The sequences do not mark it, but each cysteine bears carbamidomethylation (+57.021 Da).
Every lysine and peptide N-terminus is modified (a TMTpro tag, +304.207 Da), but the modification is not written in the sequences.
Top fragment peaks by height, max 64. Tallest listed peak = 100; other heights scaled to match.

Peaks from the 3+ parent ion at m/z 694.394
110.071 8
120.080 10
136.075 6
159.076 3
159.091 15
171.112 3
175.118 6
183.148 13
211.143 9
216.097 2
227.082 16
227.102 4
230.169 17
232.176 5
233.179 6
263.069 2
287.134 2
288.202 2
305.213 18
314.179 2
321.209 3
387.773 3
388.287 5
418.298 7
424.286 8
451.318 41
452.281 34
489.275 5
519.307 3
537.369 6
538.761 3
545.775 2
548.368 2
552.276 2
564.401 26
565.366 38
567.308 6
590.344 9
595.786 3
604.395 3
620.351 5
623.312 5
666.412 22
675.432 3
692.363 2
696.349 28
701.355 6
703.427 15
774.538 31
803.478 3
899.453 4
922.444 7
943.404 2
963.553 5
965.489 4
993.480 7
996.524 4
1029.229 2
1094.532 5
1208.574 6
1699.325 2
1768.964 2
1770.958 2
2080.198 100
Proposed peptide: FDEPEATGGVPILK
Assignment confidence: secure, 99%
Modified residues: only the fixed ones
Explained intensity: 38%
Backbone bonds with an ion: 10 of 13
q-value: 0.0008
From protein: Neural cell adhesion molecule 1 (Ncam1, P13596)
Protein positions: 530-543
Precursor neutral mass: 2080.160 Da
Cleavage: one end was not made by the enzyme
Order not shown by the fragments: P4-E5, P11-I12
Fragment assignments: {"y1": 451.318, "y2": 564.401, "y4": 774.538, "y4 2+": 387.773, "b1": 452.281, "b2": 567.308, "b3": 696.349, "b5": 922.444, "b6": 993.480, "b7": 1094.532, "b9": 1208.574, "a1": 424.286, "a6": 965.489, "int TGG": 216.097, "int ATGG": 287.134, "imm. F": 120.080, "whole tag": 305.213}

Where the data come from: The biological material was derived from Rattus norvegicus. Recorded for this sample: material: primary neurons. Digestion: trypsin. Instrument of acquisition: Orbitrap Exploris 480. Peaks come from MaxQuant's processed lists, in which most multiply charged fragments are given as 1+.